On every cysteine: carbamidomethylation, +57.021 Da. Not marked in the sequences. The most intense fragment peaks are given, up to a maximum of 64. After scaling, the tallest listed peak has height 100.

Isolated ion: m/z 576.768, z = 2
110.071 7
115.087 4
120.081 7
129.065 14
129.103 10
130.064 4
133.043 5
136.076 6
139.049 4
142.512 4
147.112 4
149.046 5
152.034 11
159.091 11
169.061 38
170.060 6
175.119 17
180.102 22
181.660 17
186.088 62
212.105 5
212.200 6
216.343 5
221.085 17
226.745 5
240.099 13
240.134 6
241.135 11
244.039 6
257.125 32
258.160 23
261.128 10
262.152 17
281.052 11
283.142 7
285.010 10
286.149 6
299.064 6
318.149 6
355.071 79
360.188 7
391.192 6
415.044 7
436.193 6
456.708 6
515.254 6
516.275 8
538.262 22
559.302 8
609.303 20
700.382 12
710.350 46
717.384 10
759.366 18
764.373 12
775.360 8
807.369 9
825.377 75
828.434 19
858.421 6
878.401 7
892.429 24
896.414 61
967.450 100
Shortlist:
- GQAADTAFESR | 99%
Mods: none
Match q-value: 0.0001
From protein: (2E,6E)-farnesyl diphosphate synthase (Rv3398c, P9WKH1)
Organism: Mycobacterium tuberculosis
Neutral mass: 1151.521 Da
Peak annotations: 967.450 (y(9)) | 825.377 (y(7)) | 186.088 (b(2)) | 896.414 (y(8)) | 710.350 (y(6)) | 169.061 (b(2)-NH3) | 257.125 (b(3)) | 538.262 (y(4)) | 609.303 (y(5)) | 262.152 (y(2)) | 175.119 (y(1)) | 240.099 (b(3)-NH3) | 807.369 (y(7)-H2O) | 120.081 (imm(F)) | 878.401 (y(8)-H2O) | 391.192 (y(3))

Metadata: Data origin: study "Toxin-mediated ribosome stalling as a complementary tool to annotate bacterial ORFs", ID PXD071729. Sample organism: Mycobacterium tuberculosis H37Rv. Digest: trypsin. Source instrument: Orbitrap Eclipse.